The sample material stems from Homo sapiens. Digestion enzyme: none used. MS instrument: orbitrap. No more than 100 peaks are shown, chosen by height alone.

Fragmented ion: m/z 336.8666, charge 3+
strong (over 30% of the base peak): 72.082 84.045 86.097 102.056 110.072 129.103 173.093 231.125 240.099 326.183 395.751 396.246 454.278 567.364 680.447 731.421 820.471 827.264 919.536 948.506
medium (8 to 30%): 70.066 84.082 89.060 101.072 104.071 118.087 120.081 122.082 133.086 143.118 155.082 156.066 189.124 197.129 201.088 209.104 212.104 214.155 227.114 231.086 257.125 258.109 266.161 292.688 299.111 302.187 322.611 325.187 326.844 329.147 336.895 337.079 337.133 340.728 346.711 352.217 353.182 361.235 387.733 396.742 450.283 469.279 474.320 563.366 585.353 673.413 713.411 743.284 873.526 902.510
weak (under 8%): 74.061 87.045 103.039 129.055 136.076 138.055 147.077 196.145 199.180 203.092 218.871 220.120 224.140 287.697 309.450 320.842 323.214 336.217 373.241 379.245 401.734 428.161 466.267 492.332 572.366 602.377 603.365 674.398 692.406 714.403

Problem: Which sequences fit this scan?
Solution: AEQLIKHAV
How sure: confident
Alternative assignments: none found

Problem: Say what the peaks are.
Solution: 118.09 [y1]; 189.12 [y2]; 326.18 [y3]; 454.28 [y4]; 567.36 [y5]; 680.45 [y6]; 340.73 [y6^2]; 469.28 [y8^2]; 201.09 [b2]; 329.15 [b3]; 820.47 [b7]; 396.25 [y7-NH3^2]; 919.54 [y8-H2O]; 401.73 [b7-H2O^2]; 173.09 [a2]; 209.10 [internal-HA]; 240.10 [internal-EQ-H2O]; 258.11 [internal-EQ]; 266.16 [internal-KH]; 379.25 [internal-IKH]; 450.28 [internal-IKHA]; 492.33 [internal-LIKH]; 72.08 [immonium V]; 84.05 [immonium E-H2O]; 84.08 [immonium K-NH3]; 86.10 [immonium L/I]; 101.07 [immonium Q]; 102.06 [immonium E]; 110.07 [immonium H]

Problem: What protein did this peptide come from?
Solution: Amyloid protein-binding protein 2 (APPBP2, Q92624), residues 265 to 273.

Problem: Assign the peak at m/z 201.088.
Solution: The m/z 201.088 peak is b2, meaning the first 2 residues (AE), charge 1+.